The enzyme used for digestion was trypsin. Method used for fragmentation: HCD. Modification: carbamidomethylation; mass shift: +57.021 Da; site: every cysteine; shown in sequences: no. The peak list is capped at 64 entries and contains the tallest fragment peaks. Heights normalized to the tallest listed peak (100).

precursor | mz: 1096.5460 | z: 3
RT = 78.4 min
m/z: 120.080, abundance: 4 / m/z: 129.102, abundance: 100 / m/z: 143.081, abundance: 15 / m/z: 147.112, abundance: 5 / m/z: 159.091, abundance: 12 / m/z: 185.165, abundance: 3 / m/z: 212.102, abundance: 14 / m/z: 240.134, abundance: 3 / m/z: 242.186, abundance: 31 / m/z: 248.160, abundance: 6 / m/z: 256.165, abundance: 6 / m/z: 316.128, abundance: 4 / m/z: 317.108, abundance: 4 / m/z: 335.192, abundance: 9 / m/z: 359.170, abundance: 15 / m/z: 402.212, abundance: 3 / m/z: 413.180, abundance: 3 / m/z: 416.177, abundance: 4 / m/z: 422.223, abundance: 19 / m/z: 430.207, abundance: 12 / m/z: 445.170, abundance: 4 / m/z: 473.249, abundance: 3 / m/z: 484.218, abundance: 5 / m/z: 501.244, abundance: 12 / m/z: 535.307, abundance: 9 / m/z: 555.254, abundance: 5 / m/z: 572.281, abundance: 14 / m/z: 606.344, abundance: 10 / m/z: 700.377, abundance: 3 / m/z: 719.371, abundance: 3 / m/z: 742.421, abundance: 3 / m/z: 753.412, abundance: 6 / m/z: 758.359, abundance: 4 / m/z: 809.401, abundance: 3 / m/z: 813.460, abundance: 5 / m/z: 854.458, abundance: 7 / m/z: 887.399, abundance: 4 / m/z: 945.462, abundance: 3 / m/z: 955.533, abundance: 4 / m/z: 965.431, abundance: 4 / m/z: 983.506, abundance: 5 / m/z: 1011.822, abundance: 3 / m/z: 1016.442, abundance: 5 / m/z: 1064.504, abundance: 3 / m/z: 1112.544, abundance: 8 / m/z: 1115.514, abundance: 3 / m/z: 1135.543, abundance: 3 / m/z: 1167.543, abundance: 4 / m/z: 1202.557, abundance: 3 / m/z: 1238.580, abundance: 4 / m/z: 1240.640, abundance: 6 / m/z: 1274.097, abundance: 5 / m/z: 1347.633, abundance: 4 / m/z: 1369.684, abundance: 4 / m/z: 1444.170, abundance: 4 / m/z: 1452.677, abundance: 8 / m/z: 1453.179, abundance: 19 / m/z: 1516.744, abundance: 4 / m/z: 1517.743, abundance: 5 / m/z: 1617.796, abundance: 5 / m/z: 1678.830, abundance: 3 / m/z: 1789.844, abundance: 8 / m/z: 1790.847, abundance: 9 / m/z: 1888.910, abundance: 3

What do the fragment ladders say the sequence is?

The precursor at m/z 1096.5460 with charge 3+ has a neutral mass of 3286.616 Da.

For the y series, read from the C-terminus and start from water plus a proton (19.018):
y1 147.112: +128.094 = K
y2 248.160: +101.048 = T
y3 335.192: +87.032 = S
y4 422.223: +87.031 = S
y5 535.307: +113.084 = L/I
y6 606.344: +71.037 = A
y7 753.412: +147.068 = F
y8 854.458: +101.046 = T
y9 983.506: +129.048 = E
y10 1112.544: +129.038 = E
y11 1240.640: +128.096 = K
y12 1369.684: +129.044 = E
y13 1516.744: +147.060 = F
y14 1617.796: +101.052 = T
y16 1789.844: +172.048 = possibly D + G
y17 1888.910: +99.066 = V
How far from the last y ion to MH+? 1398.71 = an open gap

b series (read from the N-terminus; start 1.007, a proton):
b? 143.081: +142.074 = a gap consistent with A + A
b? 256.165: +113.084 = L/I
b? 742.421: +486.256 = an open gap
b? 813.460: +71.039 = A
b? 955.533: +142.073 = a gap consistent with A + A

From b 955.533, y 1888.910 and the neutral mass: 444.19 = an open gap

Reading, N- to C-terminus: (142.074 Da)L(486.256 Da)A(142.073 Da)(444.19 Da)V(172.048 Da)TFEKEETFALSSTK (unresolved stretches are given as masses). Mass does not tell L from I, so L stands for either.

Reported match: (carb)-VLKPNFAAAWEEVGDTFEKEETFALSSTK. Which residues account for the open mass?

142.074: (carb)-V, 142.074 by calculation
486.256: KPNF, 486.259 by calculation
142.073: AA, 142.074 by calculation
444.19: WEE, 444.164 by calculation
172.048: GD, 172.048 by calculation
The peptide's calculated mass is 3286.603 Da.

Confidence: very high
Fragment ions: 129.102 y1-H2O | 1453.179 y26²⁺ 13C | 422.223 y4 | 143.081 b1 | 359.170 int. PNF | 572.281 int. PNFAAA | 501.244 int. PNFAA | 159.091 imm(W) | 430.207 int. PNFA | 606.344 y6 | 1790.847 y16 13C | 535.307 y5 | 335.192 y3 | 1112.544 y10 | 1452.677 y26²⁺ | 1789.844 y16 | 854.458 y8 | 1240.640 y11 | 753.412 y7 | 248.160 y2 | 256.165 b2 | 983.506 y9 | 813.460 b7 | 1517.743 y13 13C | 1617.796 y14 | 147.112 y1 | 120.080 imm(F) | 1516.744 y13 | 1369.684 y12 | 445.170 int. WEE | 1444.170 y26-NH3²⁺ | 955.533 b9 | 742.421 b6 | 1202.557 y21²⁺ | 809.401 y14²⁺ | 1888.910 y17